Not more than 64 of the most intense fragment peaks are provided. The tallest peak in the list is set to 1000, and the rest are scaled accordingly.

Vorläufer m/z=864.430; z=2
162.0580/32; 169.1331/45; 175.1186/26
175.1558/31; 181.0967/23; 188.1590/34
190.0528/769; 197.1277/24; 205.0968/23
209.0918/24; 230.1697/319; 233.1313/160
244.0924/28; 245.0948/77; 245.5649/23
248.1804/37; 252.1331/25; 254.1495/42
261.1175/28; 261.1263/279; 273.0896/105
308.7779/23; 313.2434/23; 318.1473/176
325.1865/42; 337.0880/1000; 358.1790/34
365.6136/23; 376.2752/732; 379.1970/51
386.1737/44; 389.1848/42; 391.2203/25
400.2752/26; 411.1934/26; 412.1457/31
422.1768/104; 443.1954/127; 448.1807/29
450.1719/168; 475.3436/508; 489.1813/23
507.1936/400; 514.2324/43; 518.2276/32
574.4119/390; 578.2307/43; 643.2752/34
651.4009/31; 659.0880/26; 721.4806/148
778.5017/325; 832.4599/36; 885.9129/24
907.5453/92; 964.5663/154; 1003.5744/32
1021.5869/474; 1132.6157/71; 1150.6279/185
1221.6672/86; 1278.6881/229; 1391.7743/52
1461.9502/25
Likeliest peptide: [Acetyl]-M[Oxidation]M[Oxidation]LGAEGGEGFVVK[TMT6plex] (0.99)
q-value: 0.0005
Species: Mus musculus
Peak labels:
337.09	b2
190.05	b1
376.28	y1
475.34	y2
1021.59	y8
507.19	b4
574.41	y3
778.50	y5
230.17	tag ion
261.13	int(M[Oxidation]L)
1278.69	y11
1150.63	y9
318.15	int(M[Oxidation]LG)
450.17	b3
233.13	int(M[Oxidation]L-CO)
964.57	y7
721.48	y4
443.20	b4-CH4SO
273.09	b2-CH4SO
422.18	a3
907.55	y6
1221.67	y10
1132.62	y9-H2O
1391.77	y12
386.17	b3-CH4SO
514.23	b5-CH4SO
578.23	b5
389.18	int(M[Oxidation]LGA)
643.28	b6-CH4SO
162.06	a1
1003.57	y8-H2O
244.09	int(EGG)
489.18	b4-H2O
205.10	int(GF)

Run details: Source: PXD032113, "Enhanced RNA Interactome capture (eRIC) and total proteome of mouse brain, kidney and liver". The sample comes from Mus musculus. Experimental condition: strain: C57BL/6J; genotype: wild type. The protease used was trypsin. MS/MS acquired on Orbitrap Fusion Lumos.